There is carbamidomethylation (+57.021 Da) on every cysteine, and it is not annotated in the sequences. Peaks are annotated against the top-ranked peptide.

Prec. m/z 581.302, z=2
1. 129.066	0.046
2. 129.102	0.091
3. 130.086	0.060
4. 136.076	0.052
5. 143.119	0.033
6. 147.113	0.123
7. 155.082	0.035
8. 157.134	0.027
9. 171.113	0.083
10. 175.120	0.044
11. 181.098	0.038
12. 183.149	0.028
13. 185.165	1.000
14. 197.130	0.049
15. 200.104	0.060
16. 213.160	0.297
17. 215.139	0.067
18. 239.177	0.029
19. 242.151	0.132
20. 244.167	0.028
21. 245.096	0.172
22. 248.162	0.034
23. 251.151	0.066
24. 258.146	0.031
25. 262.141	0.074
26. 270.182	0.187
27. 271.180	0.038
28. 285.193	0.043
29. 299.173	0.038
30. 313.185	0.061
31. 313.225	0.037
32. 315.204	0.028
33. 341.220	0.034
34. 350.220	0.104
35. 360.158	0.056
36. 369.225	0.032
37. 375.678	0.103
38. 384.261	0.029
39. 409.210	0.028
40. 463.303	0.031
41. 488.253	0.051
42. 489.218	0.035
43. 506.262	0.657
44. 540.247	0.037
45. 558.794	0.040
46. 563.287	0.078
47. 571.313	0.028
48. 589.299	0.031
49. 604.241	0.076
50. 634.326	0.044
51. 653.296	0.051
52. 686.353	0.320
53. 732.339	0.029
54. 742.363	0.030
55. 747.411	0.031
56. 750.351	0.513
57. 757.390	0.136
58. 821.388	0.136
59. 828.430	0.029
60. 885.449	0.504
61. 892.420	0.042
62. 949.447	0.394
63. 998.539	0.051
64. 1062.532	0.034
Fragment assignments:
- 147.113: y_1 +K
- 262.141: y_2 +D
- 409.210: y_3 +F
- 506.262: y_4 +P
- 653.296: y_5 +M[Oxidation]
- 750.351: y_6 +P
- 375.678: y_6^2+
- 821.388: y_7 +A
- 892.420: y_8 +A
- 949.447: y_9 +G
- 1062.532: y_10 +L
- 213.160: b_2 +VL
- 270.182: b_3 +G
- 341.220: b_4 +A
- 129.102: y_1-18
- 130.086: y_1-17
- 488.253: y_4-18
- 589.299: y_5-64
- 686.353: y_6-64
- 732.339: y_6-18
- 757.390: y_7-64
- 828.430: y_8-64
- 885.449: y_9-64
- 998.539: y_10-64
- 185.165: a_2
- 313.225: a_4
- 129.066: int. GA
- 143.119: int. LG-28
- 171.113: int. LG
- 200.104: int. GAA
- 242.151: int. LGA
- 245.096: int. PM[Oxidation]
- 313.185: int. LGAA
- 360.158: int. PFD
- 489.218: int. PM[Oxidation]PF
- 604.241: int. PM[Oxidation]PFD
Proposed sequence: VLGAAPM[Oxidation]PFDK
ID confidence: almost certain, 99%
Chemical formula: C53H84N12O15S
Backbone bonds with an ion: 10 of 10
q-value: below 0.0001
Measured neutral mass: 1160.589 Da
Order not fixed by the main ion series: none

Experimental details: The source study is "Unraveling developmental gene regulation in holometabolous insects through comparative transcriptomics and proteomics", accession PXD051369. The specimen is from Bombyx mori. Recorded for this sample: material: whole animal; time: pupa, day 3 post-pupation; stage: pupa. enzyme=trypsin. The instrument in this experiment was Orbitrap Exploris 480; ions were fragmented by HCD.